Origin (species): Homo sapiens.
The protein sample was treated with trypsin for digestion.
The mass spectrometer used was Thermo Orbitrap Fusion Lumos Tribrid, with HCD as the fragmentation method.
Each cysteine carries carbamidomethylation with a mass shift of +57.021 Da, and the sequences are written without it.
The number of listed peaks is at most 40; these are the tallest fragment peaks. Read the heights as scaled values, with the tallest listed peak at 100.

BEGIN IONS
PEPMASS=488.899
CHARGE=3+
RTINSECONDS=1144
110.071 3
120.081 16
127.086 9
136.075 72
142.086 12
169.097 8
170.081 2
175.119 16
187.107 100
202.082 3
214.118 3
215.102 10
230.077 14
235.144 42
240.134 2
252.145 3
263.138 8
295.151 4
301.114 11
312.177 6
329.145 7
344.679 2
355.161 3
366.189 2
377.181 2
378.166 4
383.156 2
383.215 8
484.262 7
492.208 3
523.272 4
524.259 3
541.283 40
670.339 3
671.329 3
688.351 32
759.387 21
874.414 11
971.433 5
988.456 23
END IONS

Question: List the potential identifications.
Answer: DVYVNDAFGTAHR
Match confidence: 0.99

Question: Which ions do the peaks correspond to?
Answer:
imm H	110.071
imm F	120.081
imm Y	136.075
y1	175.119
a2	187.107
internal ND-CO	202.082
internal VN	214.118
b2	215.102
internal ND	230.077
internal VY-CO	235.144
internal VY	263.138
y2-NH3	295.151
internal NDA	301.114
y2	312.177
internal VND	329.145
y6 2+	344.679
y3-NH3	366.189
internal YVN	377.181
b3	378.166
y3	383.215
y4	484.262
internal YVND	492.208
y5-H2O	523.272
y5-NH3	524.259
y5	541.283
y6-H2O	670.339
y6-NH3	671.329
y6	688.351
y7	759.387
y8	874.414
y9-NH3	971.433
y9	988.456

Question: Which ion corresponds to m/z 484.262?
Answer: m/z 484.262: y4, the last 4 residues (TAHR), charge 1+.

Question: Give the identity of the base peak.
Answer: m/z 187.107, ion a2, the first 2 residues (DV), charge 1+, minus CO.

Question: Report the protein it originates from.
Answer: Phosphoglycerate kinase 1 (PGK1, P00558), residues 159 to 171; the same sequence is also encoded elsewhere (other genes: 1).